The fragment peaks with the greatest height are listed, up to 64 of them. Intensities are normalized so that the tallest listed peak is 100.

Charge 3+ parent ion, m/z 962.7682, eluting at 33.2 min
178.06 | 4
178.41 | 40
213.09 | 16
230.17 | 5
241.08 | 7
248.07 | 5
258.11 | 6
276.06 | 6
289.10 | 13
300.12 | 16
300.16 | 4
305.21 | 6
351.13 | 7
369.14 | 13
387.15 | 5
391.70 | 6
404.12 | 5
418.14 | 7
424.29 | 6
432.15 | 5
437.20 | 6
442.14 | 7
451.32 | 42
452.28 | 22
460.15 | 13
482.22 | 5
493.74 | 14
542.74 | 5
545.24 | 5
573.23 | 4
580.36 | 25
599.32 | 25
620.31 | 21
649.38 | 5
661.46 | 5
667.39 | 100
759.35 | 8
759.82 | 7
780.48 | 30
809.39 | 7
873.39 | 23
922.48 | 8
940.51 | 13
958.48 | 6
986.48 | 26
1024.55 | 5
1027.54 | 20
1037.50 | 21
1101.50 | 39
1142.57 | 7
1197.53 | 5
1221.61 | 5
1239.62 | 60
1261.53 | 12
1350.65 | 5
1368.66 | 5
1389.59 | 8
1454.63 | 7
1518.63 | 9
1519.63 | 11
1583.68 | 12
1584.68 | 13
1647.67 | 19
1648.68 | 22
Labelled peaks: 451.32 -> y1, 580.36 -> y2, 667.39 -> y3, 780.48 -> y4, 940.51 -> y5, 1027.54 -> y6, 1142.57 -> y7, 1239.62 -> y8, 620.31 -> y8^2, 1368.66 -> y9, 452.28 -> b1, 599.32 -> b2, 759.35 -> b3, 873.39 -> b4, 986.48 -> b5, 1101.50 -> b6, 1261.53 -> b7, 1389.59 -> b8, 1518.63 -> b9, 1647.67 -> b10, 649.38 -> y3-18, 1221.61 -> y8-18, 1350.65 -> y9-18, 809.39 -> b4-64, 922.48 -> b5-64, 1037.50 -> b6-64, 1197.53 -> b7-64, 1454.63 -> b9-64, 1583.68 -> b10-64, 424.29 -> a1, 958.48 -> a5, 213.09 -> PD internal, 248.07 -> SC(cam) internal, 258.11 -> QE internal, 276.06 -> DC(cam) internal, 289.10 -> C(cam)Q internal, 300.12 -> PDS internal, 369.14 -> QEE-18 internal, 387.15 -> QEE internal, 404.12 -> DC(cam)Q internal, 418.14 -> C(cam)QE internal, 460.15 -> PDSC(cam) internal, 573.23 -> PDSC(cam)I internal, 305.21 -> cleaved tag, 1519.63 -> b9 iso1, 1584.68 -> b10-64 iso1, 1648.68 -> b10 iso1
Sequence: (tmtpro)-FM(ox)C(cam)NLDC(cam)QEEPDSC(cam)ISEK(tmtpro), almost certain, 99%
PTMs: a TMTpro tag on the N-terminus, oxidation on M2, carbamidomethylation on C3, carbamidomethylation on C7, carbamidomethylation on C14 and a TMTpro tag on K18; Chemical formula: C106[13C]14H190N26[15N]4O43S4; Mass error: -0.3 ppm; Share of listed intensity explained: 85%; Bond coverage: 17 of 17; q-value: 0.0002

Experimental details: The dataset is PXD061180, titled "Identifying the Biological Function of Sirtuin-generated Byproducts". organism=Homo sapiens. Sample conditions: strain: HCT116; material: cell lysate; extract: soluble fraction after 48-58 °C heat gradient; multiplexed treatments: water control, O-acetyl-ADP-ribose, ADP-ribose, nicotinamide, NAD, AMP (1 mM each). Proteins were cut into peptides with trypsin. Data were collected with HCD fragmentation on Orbitrap Fusion Lumos.